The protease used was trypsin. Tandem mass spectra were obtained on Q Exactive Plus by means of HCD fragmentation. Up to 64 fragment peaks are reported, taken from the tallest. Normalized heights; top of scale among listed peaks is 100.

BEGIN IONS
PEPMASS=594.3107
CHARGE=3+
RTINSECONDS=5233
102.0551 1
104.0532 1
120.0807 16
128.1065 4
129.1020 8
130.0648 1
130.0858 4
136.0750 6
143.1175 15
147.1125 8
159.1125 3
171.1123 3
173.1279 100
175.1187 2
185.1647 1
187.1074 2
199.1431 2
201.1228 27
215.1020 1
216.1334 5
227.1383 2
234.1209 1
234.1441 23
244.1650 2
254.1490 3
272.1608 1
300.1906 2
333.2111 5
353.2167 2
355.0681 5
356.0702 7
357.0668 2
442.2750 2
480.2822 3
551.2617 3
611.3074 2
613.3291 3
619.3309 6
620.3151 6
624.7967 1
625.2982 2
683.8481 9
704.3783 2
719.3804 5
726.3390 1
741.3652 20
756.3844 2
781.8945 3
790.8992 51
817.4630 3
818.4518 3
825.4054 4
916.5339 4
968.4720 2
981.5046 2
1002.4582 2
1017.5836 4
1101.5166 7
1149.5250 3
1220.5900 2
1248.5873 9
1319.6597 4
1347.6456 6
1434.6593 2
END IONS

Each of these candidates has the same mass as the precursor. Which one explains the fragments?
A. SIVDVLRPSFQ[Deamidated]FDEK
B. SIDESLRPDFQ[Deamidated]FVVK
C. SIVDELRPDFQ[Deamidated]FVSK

The answer is SIVDELRPDFQ[Deamidated]FVSK, option C.

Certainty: 0.95
Interpreted peaks: 147.1125 is y1 | 234.1441 is y2 | 333.2111 is y3 | 480.2822 is y4 | 756.3844 is y6 | 968.4720 is y8 | 619.3309 is y10++ | 683.8481 is y11++ | 741.3652 is y12++ | 790.8992 is y13++ | 201.1228 is b2 | 300.1906 is b3 | 129.1020 is y1-H2O | 130.0858 is y1-NH3 | 216.1334 is y2-H2O | 781.8945 is y13-H2O++ | 173.1279 is a2 | 159.1125 is internal VS-CO | 187.1074 is internal VS | 215.1020 is internal VD | 102.0551 is Imm-E | 120.0807 is Imm-F